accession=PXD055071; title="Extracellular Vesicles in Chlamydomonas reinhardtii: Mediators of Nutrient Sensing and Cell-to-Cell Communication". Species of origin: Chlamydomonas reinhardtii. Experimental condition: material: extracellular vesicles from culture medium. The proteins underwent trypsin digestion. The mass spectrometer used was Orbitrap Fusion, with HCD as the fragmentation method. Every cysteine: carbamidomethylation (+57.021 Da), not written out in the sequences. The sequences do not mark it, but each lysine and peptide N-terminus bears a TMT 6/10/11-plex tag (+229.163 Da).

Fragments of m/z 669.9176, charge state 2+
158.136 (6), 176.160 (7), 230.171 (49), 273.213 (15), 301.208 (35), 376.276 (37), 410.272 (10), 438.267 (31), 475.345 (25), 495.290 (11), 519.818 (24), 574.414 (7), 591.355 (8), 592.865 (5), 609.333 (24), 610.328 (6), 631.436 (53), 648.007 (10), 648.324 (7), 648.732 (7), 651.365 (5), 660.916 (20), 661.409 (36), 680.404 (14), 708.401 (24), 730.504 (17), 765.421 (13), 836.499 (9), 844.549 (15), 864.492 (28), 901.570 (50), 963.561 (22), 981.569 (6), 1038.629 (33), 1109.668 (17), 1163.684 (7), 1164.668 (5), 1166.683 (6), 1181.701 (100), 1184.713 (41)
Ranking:
1. AHGNVGVVK [99%]
Precursor mass error: +1.6 ppm
Protein match: Uncharacterized protein (CHLRE_10g459250v5, A8I0Y2)
Species: Chlamydomonas reinhardtii
Precursor neutral mass: 1337.821 Da
Explained peaks: tag ion at 230.171 | a1 at 273.213 | b1 at 301.208 | y1 at 376.276 | a2 at 410.272 | b2 at 438.267 | y2 at 475.345 | b3 at 495.290 | y8++ at 519.818 | y3 at 574.414 | b4 at 609.333 | y4 at 631.436 | precursor-H2O++ at 660.916 | precursor-NH3++ at 661.409 | a5 at 680.404 | b5 at 708.401 | y5 at 730.504 | b6 at 765.421 | a7 at 836.499 | y6 at 844.549 | b7 at 864.492 | y7 at 901.570 | b8 at 963.561 | y8 at 1038.629